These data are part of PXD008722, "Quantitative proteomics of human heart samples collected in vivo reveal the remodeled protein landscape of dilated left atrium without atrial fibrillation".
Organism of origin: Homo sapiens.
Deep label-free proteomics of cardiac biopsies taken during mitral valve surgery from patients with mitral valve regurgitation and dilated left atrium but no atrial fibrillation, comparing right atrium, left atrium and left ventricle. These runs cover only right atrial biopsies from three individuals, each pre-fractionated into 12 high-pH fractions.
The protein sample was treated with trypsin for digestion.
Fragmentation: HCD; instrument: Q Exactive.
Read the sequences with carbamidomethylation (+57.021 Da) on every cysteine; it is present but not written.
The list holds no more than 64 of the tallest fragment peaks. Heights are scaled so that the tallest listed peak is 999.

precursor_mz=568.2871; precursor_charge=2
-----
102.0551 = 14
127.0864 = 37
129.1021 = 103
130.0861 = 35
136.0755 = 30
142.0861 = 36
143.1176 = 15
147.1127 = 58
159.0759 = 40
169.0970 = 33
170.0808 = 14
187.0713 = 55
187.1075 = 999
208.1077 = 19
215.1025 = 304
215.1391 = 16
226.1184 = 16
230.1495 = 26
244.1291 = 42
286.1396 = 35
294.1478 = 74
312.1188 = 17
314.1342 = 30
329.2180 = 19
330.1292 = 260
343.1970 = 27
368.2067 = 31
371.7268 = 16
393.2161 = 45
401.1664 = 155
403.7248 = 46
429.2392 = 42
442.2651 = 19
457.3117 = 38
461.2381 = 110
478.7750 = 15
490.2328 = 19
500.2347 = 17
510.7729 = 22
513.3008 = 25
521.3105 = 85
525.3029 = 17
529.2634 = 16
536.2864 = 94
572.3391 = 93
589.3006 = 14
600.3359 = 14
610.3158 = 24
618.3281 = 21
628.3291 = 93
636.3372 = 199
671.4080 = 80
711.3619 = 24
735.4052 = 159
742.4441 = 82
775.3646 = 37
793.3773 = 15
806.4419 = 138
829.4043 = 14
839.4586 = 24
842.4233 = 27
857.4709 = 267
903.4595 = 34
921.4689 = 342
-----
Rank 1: DVDAVDKVM(ox)K (confidence 99%)
Mods: oxidation on M9
Theoretical neutral mass: 1134.5591 Da
Error: +0.5 ppm
Share of listed intensity explained: 88%
From protein: Protein S100-A1 (S100A1, P23297)
Taxon: Homo sapiens
Measured neutral mass: 1134.560 Da
Order not shown by the fragments: none
Explained peaks: 129.1021 y1-H2O+ | 130.0861 y1-NH3+ | 147.1127 y1+ | 159.0759 internal DA-CO | 187.0713 internal DA | 187.1075 a2+ | 215.1025 b2+ | 230.1495 y2-CH4SO+ | 244.1291 internal DK | 286.1396 internal VDA | 294.1478 y2+ | 312.1188 b3-H2O+ | 329.2180 y3-CH4SO+ | 330.1292 b3+ | 343.1970 internal VDK | 368.2067 y6++ | 371.7268 y7-CH4SO++ | 393.2161 y3+ | 401.1664 b4+ | 403.7248 y7++ | 429.2392 y8-CH4SO++ | 442.2651 internal VDKV | 457.3117 y4-CH4SO+ | 461.2381 y8++ | 478.7750 y9-CH4SO++ | 490.2328 internal DKVM(ox) | 500.2347 b5+ | 510.7729 y9++ | 521.3105 y4+ | 536.2864 precursor-CH4SO++ | 572.3391 y5-CH4SO+ | 618.3281 y5-H2O+ | 636.3372 y5+ | 671.4080 y6-CH4SO+ | 735.4052 y6+ | 742.4441 y7-CH4SO+ | 806.4419 y7+ | 842.4233 b8+ | 857.4709 y8-CH4SO+ | 903.4595 y8-H2O+ | 921.4689 y8+